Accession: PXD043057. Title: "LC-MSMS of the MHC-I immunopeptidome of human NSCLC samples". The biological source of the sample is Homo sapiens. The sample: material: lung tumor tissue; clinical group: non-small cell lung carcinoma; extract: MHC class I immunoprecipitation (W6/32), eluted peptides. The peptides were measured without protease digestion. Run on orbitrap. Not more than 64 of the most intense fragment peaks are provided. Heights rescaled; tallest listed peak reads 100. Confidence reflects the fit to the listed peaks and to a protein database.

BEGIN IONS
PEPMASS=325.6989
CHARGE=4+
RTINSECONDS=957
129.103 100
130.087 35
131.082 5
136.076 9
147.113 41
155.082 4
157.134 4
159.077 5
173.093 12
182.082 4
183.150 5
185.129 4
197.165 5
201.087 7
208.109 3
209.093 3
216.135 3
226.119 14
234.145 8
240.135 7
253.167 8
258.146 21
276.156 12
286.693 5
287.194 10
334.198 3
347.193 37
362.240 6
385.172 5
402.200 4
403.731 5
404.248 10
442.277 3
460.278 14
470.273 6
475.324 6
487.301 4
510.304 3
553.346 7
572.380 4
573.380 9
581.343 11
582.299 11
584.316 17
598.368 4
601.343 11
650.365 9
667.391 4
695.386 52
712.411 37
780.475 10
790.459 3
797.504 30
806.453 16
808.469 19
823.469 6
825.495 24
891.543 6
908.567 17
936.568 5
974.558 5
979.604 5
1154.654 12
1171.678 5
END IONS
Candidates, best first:
  KIREANKLAEK - 99%
PTMs: none; Molecular formula: C56H102N18O17; Calculated monoisotopic mass: 1298.7670 Da; Matched intensity: 51%; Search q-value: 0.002; Source protein: Pescadillo homolog (PES1, O00541); Protein positions: 558-568; Measured neutral mass: 1298.766 Da; Residues whose order the peaks leave open: I2-A5
Interpreted peaks: {"129.10": "y1-H2O", "130.09": "y1-NH3", "147.11": "y1", "258.15": "y2-H2O", "276.16": "y2", "347.19": "y3", "460.28": "y4", "470.27": "internal IREA", "510.30": "b4-NH3", "581.34": "b5-NH3", "598.37": "b5", "695.39": "b6-NH3", "712.41": "b6", "936.57": "b8-NH3", "1154.65": "y10-NH3", "1171.68": "y10"}
Another precursor seems to contribute: KSADPLKSK [z=3] - b2 216.14, y2 234.15, y3 362.24, b4 402.20, y4 475.32, y5 572.38